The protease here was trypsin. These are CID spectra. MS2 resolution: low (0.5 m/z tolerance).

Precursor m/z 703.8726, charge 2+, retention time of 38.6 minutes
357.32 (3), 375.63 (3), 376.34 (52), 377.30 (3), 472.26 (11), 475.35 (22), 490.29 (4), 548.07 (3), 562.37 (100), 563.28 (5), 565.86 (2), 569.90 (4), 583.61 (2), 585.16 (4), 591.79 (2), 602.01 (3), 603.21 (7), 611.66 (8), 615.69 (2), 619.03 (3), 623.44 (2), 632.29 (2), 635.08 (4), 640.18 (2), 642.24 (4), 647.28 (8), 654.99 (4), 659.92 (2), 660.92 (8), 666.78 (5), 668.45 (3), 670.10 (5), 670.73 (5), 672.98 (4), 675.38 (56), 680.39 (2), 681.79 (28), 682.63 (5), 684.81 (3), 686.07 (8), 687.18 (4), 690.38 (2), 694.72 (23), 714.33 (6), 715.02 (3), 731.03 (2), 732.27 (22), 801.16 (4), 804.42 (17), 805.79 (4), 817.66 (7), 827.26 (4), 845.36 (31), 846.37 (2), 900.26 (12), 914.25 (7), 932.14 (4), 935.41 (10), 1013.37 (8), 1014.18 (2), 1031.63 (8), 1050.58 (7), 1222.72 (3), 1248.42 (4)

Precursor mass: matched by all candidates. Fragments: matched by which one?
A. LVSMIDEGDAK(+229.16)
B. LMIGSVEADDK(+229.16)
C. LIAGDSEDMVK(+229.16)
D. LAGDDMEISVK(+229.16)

D, peptide LAGDDMEISVK(+229.16).

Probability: 99%
Assignments: y1 376.34, y1 isotope 377.30, b5 472.26, y2 475.35, y3 562.37, y3 isotope 563.28, b6-18 585.16, b6 603.21, y10^2 647.28, y4 675.38, precursor-18^2 694.72, b7-18 714.33, b7 732.27, y5 804.42, b8-18 827.26, b8 845.36, b8 isotope 846.37, y6 935.41, b10-18 1013.37, b10-18 isotope 1014.18, b10 1031.63, y7 1050.58, y9 1222.72